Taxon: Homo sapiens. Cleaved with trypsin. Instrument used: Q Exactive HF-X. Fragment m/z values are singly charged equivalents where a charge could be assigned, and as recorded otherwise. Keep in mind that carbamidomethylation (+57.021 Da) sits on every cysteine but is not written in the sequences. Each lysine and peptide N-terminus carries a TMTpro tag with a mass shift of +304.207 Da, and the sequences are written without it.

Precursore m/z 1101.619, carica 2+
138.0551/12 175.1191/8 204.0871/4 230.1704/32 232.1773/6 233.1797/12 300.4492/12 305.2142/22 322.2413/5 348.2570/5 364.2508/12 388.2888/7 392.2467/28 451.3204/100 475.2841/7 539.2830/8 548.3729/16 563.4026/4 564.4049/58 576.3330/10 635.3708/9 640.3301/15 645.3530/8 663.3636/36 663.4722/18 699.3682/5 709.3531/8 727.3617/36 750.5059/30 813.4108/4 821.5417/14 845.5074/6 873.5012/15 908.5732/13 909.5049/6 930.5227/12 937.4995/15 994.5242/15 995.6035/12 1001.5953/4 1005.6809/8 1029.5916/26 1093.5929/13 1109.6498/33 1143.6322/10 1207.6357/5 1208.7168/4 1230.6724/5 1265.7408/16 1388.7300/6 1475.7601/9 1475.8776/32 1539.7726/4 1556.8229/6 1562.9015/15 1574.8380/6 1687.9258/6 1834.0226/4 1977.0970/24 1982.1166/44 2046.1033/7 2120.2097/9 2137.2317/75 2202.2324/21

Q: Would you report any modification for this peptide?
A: Yes, namely oxidation on M2.

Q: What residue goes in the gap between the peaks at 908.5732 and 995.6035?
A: Taking the difference yields 87.0303, in agreement with serine (S), residue mass 87.0320.

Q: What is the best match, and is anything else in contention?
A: {"SM[Oxidation]TSPLGVNSSASVIK": "99%"}

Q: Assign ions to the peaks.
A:
m/z 451.3204: y1
m/z 564.4049: y2
m/z 727.3617: b4
m/z 663.3636: b4-64
m/z 1109.6498: y8
m/z 1475.8776: y12
m/z 750.5059: y4
m/z 392.2467: b1
m/z 1029.5916: b8-64
m/z 305.2142: cleaved tag
m/z 2202.2324: precursor
m/z 663.4722: y3
m/z 1265.7408: y10
m/z 1562.9015: y13
m/z 937.4995: b6
m/z 994.5242: b7
m/z 873.5012: b6-64
m/z 640.3301: b3
m/z 821.5417: y5
m/z 1093.5929: b8
m/z 908.5732: y6
m/z 995.6035: y7
m/z 930.5227: b7-64
m/z 364.2508: a1
m/z 576.3330: b3-64
m/z 1143.6322: b9-64
m/z 1475.7601: b13-64
m/z 709.3531: b4-18
m/z 539.2830: b2
m/z 475.2841: b2-64
m/z 1574.8380: b14-64
m/z 1687.9258: b15-64
m/z 909.5049: a6
m/z 1388.7300: b12-64
m/z 1207.6357: b9
m/z 1230.6724: b10-64
m/z 699.3682: a4
m/z 1539.7726: b13
m/z 1208.7168: y9

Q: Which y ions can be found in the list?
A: y1, y2, y3, y4, y5, y6, y7, y8, y9, y10, y12 and y13.